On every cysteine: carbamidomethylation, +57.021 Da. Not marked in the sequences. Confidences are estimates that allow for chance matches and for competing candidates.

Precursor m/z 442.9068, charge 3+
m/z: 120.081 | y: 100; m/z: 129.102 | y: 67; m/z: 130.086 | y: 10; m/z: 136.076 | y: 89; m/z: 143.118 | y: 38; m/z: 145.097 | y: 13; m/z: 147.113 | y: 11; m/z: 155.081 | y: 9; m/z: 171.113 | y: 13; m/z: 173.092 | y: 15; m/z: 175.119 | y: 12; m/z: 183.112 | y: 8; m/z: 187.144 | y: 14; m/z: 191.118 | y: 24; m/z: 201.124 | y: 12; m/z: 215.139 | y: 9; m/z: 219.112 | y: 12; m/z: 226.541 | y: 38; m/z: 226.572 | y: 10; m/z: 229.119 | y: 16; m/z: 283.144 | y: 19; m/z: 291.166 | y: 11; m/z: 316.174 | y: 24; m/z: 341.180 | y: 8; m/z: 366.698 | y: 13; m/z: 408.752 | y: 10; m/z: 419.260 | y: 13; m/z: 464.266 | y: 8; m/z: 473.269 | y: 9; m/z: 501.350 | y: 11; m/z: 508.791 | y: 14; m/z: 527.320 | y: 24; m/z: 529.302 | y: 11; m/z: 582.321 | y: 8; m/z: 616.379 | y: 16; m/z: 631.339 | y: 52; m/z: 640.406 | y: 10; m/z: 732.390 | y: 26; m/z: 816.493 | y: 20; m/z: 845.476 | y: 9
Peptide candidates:
1. YFAESLDKVVR 99%
PTMs: none
Formula: C61H95N15O18
Calculated monoisotopic mass: 1325.6980 Da
Precursor error: +0.5 ppm
Share of listed intensity explained: 38%
Bonds covered: 7 of 10
Measured neutral mass: 1325.699 Da
Order not shown by the fragments: S5-L6, K8-V10
Interpreted peaks: 120.081 imm. F, 136.076 imm. Y, 175.119 y1, 283.144 a2, 408.752 y7^2, 464.266 y8-H2O^2, 473.269 y8^2, 501.350 y4, 508.791 y9^2, 582.321 y10^2, 616.379 y5, 816.493 y7

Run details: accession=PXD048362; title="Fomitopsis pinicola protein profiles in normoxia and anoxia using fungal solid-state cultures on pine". The sample was prepared from Fomitopsis pinicola. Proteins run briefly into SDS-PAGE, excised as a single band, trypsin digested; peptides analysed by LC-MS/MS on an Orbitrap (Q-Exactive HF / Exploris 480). Peptides were generated by digestion with trypsin. Tandem mass spectra were obtained on Orbitrap Exploris 480.